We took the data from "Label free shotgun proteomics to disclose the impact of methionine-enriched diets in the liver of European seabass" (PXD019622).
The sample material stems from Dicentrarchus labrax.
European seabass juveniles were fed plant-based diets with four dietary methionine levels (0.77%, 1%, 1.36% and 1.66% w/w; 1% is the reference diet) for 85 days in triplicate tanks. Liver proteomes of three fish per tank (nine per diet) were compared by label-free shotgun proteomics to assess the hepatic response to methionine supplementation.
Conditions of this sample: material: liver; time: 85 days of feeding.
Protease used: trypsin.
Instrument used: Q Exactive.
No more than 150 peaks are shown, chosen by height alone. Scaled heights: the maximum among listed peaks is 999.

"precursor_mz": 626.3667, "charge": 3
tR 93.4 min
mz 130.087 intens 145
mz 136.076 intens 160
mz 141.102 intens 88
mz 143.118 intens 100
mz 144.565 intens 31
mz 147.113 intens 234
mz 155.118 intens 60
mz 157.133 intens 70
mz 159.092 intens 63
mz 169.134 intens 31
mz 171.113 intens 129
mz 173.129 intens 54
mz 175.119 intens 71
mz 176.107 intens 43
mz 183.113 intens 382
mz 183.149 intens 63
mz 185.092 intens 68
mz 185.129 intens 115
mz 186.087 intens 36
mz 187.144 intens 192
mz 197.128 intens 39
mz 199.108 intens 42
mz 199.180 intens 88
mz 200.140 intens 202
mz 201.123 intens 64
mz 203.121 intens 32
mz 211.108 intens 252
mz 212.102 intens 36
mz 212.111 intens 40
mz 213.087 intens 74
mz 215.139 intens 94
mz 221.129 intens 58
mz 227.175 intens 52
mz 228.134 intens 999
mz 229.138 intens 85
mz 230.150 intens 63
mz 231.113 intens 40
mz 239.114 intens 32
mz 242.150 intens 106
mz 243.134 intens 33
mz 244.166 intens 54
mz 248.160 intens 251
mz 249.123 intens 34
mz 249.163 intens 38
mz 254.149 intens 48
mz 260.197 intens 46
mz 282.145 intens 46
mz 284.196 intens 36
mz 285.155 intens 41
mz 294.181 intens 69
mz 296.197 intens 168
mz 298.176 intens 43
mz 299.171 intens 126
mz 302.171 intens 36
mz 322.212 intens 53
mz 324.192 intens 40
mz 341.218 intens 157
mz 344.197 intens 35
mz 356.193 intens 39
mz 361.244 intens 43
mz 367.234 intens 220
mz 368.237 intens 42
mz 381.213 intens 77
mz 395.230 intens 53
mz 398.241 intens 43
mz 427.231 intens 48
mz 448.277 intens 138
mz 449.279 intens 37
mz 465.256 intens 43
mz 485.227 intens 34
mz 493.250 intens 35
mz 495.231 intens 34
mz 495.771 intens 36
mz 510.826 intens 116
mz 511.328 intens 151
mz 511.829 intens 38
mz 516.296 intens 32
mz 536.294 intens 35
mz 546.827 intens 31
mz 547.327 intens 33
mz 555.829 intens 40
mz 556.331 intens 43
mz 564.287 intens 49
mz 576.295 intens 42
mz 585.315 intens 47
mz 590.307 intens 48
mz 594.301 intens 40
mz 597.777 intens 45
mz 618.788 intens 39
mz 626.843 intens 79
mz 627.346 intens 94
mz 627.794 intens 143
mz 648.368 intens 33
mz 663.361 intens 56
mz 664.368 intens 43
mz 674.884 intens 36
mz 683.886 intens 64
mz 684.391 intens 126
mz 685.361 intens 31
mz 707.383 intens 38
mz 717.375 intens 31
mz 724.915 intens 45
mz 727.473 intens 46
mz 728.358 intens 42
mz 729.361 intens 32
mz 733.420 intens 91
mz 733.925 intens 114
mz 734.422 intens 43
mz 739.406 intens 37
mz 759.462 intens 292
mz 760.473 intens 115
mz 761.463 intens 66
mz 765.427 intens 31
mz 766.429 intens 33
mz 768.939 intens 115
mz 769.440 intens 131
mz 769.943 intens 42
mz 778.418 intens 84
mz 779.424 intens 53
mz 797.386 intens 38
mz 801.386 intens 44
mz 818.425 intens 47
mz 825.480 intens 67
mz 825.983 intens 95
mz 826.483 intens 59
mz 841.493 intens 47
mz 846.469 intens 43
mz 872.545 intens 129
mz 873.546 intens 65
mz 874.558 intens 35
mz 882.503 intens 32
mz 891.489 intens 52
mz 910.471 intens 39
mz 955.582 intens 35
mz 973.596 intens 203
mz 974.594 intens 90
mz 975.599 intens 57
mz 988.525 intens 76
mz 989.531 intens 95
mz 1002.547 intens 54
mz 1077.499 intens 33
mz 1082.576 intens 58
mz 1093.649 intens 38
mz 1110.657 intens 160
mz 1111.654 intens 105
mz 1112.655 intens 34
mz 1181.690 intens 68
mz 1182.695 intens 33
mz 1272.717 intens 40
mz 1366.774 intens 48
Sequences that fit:
  LNLAVANAHTLPTISITK - high, 99%
Modified residues: none | Calculated monoisotopic mass: 1876.0782 Da | Share of listed intensity explained: 61% | Backbone bonds with an ion: 15 of 17 | Precursor neutral mass: 1876.078 Da | Order taken from the database: P12-I14
Peak labels: 228.134: b2+, 183.113: internal-IS-H2O, 759.462: y7+, 211.108: b2-NH3+, 248.160: y2+, 147.113: y1+, 973.596: y9+, 200.140: a2+, 187.144: internal-TL-CO, 1110.657: y10+, 341.218: b3+, 511.328: b5+, 130.087: y1-NH3+, 448.277: y4+, 769.440: y15++ iso1, 171.113: internal-AV, 872.545: y8+, 299.171: internal-NLA, 768.939: y15++, 185.129: internal-LA, 733.925: y14++ iso1, 242.150: internal-AVA, 1111.654: y10+ iso1, 143.118: internal-AV-CO, 825.983: y16++ iso1, 215.139: internal-TL, 733.420: y14++, 974.594: y9+ iso1, 229.138: b2+ iso1, 988.525: b10-NH3+, 157.133: internal-LA-CO, 1181.690: y11+, 825.480: y16++, 873.546: y8+ iso1, 683.886: y13++, 201.123: internal-IS, 230.150: y2-H2O+, 826.483: y16++ iso2, 975.599: y9+ iso2, 173.129: internal-IS-CO, 395.230: b4-NH3+, 1366.774: y13+, 724.915: y14-NH3++, 556.331: y10++ iso1, 398.241: internal-NLAV, 734.422: y14++ iso2, 361.244: y3+, 769.943: y15++ iso2, 199.108: internal-PT, 285.155: internal-VAN, 212.111: b2-NH3+ iso1, 324.192: b3-NH3+, 555.829: y10++, 197.128: internal-TL-H2O, 356.193: internal-AVAN, 249.163: y2+ iso1, 449.279: y4+ iso1, 284.196: internal-LAV, 186.087: internal-AN, 674.884: y13-H2O++, 302.171: internal-TIS, 955.582: y9-H2O+, 1112.655: y10+ iso2, 547.327: y10-H2O++ iso1, 1182.695: y11+ iso1, 648.368: y12++, 239.114: internal-HT, 882.503: y17++, 546.827: y10-H2O++